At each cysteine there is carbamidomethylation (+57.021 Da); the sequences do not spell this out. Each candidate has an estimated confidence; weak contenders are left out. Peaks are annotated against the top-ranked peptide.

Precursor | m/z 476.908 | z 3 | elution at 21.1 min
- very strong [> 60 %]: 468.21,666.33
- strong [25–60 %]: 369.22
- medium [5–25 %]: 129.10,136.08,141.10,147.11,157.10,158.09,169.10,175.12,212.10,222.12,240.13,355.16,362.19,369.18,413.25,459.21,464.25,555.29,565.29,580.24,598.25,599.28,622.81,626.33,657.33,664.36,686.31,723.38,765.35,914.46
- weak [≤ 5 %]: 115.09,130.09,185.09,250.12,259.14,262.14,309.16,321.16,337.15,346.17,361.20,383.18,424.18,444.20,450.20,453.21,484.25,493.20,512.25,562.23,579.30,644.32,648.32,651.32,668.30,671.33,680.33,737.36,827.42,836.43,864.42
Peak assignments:
175.12 y1
464.25 y4
565.29 y5
664.36 y6
827.42 y7
914.46 y8
579.30 y10++
622.81 y11++
666.33 y12++
185.09 b2
765.35 b7
383.18 b7++
864.42 b8
158.09 y1-NH3
259.14 y2-NH3
346.17 y3-NH3
657.33 y12-H2O++
157.10 a2
737.36 a7
836.43 a8
136.08 imm Y
Shortlist: {"PSSSRSYVTTSTR": 0.99}
PTMs: none | Elemental formula: C58H97N19O23 | Theoretical neutral mass: 1427.7005 Da | Share of listed intensity explained: 40% | From protein: Vimentin (VIM, P08670) | Species: Homo sapiens | Measured neutral mass: 1427.702 Da

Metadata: Sample: Homo sapiens. Sample details: clinical group: histologically normal; time: adult; material: testis; extract: SDS-PAGE gel protein fractionation; method: gel fractionation, LTQ Orbitrap Elite; fraction: 13. Proteolysis was carried out with trypsin. The fragmentation method was HCD.